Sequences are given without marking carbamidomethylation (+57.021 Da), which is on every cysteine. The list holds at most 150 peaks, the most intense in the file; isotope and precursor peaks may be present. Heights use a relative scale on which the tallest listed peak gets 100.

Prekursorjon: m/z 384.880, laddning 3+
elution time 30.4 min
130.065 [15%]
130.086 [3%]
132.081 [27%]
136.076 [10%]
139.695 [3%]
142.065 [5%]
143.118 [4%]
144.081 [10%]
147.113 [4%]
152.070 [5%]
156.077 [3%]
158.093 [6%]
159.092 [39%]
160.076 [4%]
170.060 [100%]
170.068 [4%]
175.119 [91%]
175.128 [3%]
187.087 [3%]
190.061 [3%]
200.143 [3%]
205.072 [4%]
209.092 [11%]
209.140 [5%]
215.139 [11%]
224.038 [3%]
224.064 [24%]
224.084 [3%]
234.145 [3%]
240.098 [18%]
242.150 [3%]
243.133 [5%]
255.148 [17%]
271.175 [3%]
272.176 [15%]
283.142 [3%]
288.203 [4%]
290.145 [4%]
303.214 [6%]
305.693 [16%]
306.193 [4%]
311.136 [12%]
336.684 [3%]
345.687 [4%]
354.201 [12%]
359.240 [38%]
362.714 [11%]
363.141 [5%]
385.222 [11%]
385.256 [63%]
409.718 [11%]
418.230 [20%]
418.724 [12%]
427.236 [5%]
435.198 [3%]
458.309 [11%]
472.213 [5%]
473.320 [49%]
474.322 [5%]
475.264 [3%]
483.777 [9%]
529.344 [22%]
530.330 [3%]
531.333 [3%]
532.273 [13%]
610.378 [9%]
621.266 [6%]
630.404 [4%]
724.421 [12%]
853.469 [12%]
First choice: WIENHGLKR, 0.99
Elemental formula: C52H81N17O13 | Theoretical neutral mass: 1151.6200 Da | Backbone bonds with an ion: 7 of 8 | Protein match: Phosphorylated carbohydrates phosphatase TM-1254 (KK1_013342, A0A151TJ16) | Residues: 107-115 | Species: Cajanus cajan | Observed mass: 1151.618 Da
Peaks accounted for:
175.119 y1 +R
303.214 y2 +K
473.320 y4 +GL
610.378 y5 +H
305.693 y5^2
724.421 y6 +N
362.714 y6^2
853.469 y7 +E
427.236 y7^2
483.777 y8^2 +I
158.093 y1-17
354.201 y6-17^2
418.230 y7-18^2
418.724 y7-17^2
475.264 y8-17^2
272.176 a2
215.139 int. IE-28
243.133 int. IE
159.092 Imm-W
306.193 y5^2 isotope
474.322 y4 isotope

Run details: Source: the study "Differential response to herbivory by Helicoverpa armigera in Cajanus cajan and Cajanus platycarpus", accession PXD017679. Species: Cajanus cajan. Sample conditions: material: leaf. The protease used was trypsin. Recorded on Q Exactive HF.